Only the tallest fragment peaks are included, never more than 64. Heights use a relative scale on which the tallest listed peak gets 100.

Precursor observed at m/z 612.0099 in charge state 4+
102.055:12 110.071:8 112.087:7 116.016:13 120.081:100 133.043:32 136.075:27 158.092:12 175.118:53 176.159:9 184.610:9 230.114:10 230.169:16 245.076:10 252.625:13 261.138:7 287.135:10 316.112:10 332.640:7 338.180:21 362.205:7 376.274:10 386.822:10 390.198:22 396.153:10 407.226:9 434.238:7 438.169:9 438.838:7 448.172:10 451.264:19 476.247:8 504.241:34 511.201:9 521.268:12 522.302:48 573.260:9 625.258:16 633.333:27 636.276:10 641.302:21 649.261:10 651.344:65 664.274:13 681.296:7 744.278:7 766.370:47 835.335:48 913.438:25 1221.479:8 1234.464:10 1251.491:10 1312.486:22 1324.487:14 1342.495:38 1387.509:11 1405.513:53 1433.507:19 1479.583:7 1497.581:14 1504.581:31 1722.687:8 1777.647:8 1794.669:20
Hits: {"[TMT6plex]-C[Carbamidomethyl]NC[Carbamidomethyl]NGLAESC[Carbamidomethyl]VFDEALYR with a calcium ion in place of two protons (+37.947 Da); the site is not settled": 0.90}
Explained peaks:
- Imm-E, 102.055
- Imm-R-NH3, 112.087
- Imm-F, 120.081
- Imm-C(cam), 133.043
- Imm-Y, 136.075
- y1-NH3+, 158.092
- y1+, 175.118
- intact tag, 230.169
- internal DE, 245.076
- internal DEA, 316.112
- y2+, 338.180
- a1+, 362.205
- b1+, 390.198
- y3-NH3+, 434.238
- y3+, 451.264
- a2+, 476.247
- b2+, 504.241
- y4+, 522.302
- y5-H2O+, 633.333
- a3+, 636.276
- y5+, 651.344
- b3+, 664.274
- y6+, 766.370
- b5+, 835.335
- y7+, 913.438
- a10+, 1405.513
- b10+, 1433.507
- y12-H2O+, 1479.583
- y12+, 1497.581
- b13-NH3+, 1777.647
- b13+, 1794.669

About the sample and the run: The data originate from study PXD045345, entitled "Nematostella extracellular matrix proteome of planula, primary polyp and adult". The biological source of the sample is Nematostella vectensis. Conditions of this sample: material: decellularized mesoglea (extracellular matrix). Proteolysis: trypsin. Instrument: Q Exactive.